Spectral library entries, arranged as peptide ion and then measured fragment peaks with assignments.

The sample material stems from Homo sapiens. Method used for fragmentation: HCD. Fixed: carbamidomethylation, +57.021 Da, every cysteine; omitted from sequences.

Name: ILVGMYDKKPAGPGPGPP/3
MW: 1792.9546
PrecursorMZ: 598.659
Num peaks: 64
101.0708 35
104.0529 198 immonium M
110.0714 121
116.0707 128 y1
124.9859 37
129.1021 156
136.0753 45 immonium Y
147.1127 45
155.0817 59 int. GP
185.1648 33 int. LV-CO
187.1447 45
199.1804 999 a2
202.9780 45
203.1021 39
210.0246 65
213.1232 861 y2
213.1589 33 int. LV
215.1396 39
227.1531 37
227.1751 835 b2
231.0983 46
235.1176 30
243.1170 30
270.1453 35 y3
284.1707 96
288.1384 54 int. VGM
310.9874 41
367.1988 109 y4
387.1124 56
499.9204 55
499.9842 35
514.3004 31 b5
521.2700 57 y6
529.5432 31
535.2595 50
553.2697 106
566.2261 42
578.2974 32 y7
610.6212 34
620.2950 30
628.8103 47
662.3588 34
669.8361 35
678.3437 195
727.8383 36
728.3251 46
734.8599 127 y15++
735.3637 178 y15++ iso1
746.3811 117 y9
775.3906 41 y16-H2O++
782.4196 45 b16-H2O++
784.3989 599 y16++
790.4509 47
791.4200 138 b16++
791.9344 184
792.4105 40 b7
822.4157 43
840.9346 123 y17++
874.4706 51 y10
905.4761 63
1068.5337 122
1201.5765 35
1256.6007 202
1355.6552 130
Posterior probability: 99%

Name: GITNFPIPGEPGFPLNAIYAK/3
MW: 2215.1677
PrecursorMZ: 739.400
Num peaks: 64
101.0715 77
102.0554 193 immonium E
103.0547 96
110.0715 202
120.0810 999 immonium F
129.1030 169 y1-H2O
130.0867 83 y1-NH3
136.0760 602 immonium Y
137.1161 79
143.1173 175 a2
155.0816 617
155.1271 121
157.1334 77
169.1345 67
173.1286 236
183.1493 325
185.1284 260
185.1646 101
199.1802 90
201.1238 299 y2-NH3
211.1443 226
213.1598 87
215.1392 85
216.0983 279
218.1491 68 y2
227.1756 97
256.1309 66
284.1243 495 int. PGE
302.1516 89 int. PGF
325.1868 170 int. PLN
381.2137 96 y3
396.2255 75 int. PLNA
445.2622 196 y8++
516.2444 66 b5-NH3
520.2841 80
531.3727 332
533.2717 202 b5
557.2704 199
585.2654 242 int. PGEPGF
595.8351 374 y11++
604.3114 74
628.3386 84
630.3305 74 b6
638.3461 100
653.3811 412
679.3741 103 y6
709.9231 268
715.3925 66
737.3845 252 y14++
743.4025 115 b7
766.4689 101
792.4612 251 y7
800.9802 69
804.4277 68
858.4888 297
889.5117 649 y8
897.4601 75
965.4747 86
989.4976 83
1015.0667 68
1093.5955 69 y10
1103.4708 71
1190.6610 159 y11
1191.6531 189
Posterior probability: 99%

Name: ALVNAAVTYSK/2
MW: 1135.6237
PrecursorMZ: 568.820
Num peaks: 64
110.0712 33
118.8815 20
120.0805 40
129.1023 145 y1-H2O
130.0858 100 y1-NH3
132.0795 21
136.0755 104 immonium Y
143.1174 31
147.1122 117 y1
151.0502 21
157.1333 999 a2
158.0923 34 int. NA-CO
159.1122 27
169.0969 33
175.1188 37
185.1282 905 b2
185.1637 123 int. LV-CO
186.0870 158 int. NA
193.0968 32
201.1234 74 int. VT
211.1431 23
213.1589 67 int. LV
214.1186 174 int. VN
216.1120 76
216.1331 60 y2-H2O
226.1175 65
228.1343 20
229.1291 25
230.1498 101
234.1444 163 y2
237.1229 25
239.1754 38
242.1496 20 int. AAV
249.1215 26
254.1470 22
257.1240 171 int. NAA
284.1951 36 b3
285.1545 105 int. VNA
311.1707 78
339.1636 63
353.2199 21
356.1915 104 int. VNAA
389.2212 22
397.2087 181 y3
438.2267 31
457.2390 27
470.2656 25
498.2541 357 y4
579.2922 25
597.3230 187 y5
602.3023 28
668.3566 253 y6
678.3320 32
714.4117 25
739.3961 212 y7
767.3298 26
789.4114 42
836.4132 32 y8-NH3
853.4395 438 y8
878.4686 28
924.4752 30
935.4784 25 y9-NH3
952.5148 221 y9
963.4789 29
Posterior probability: 99%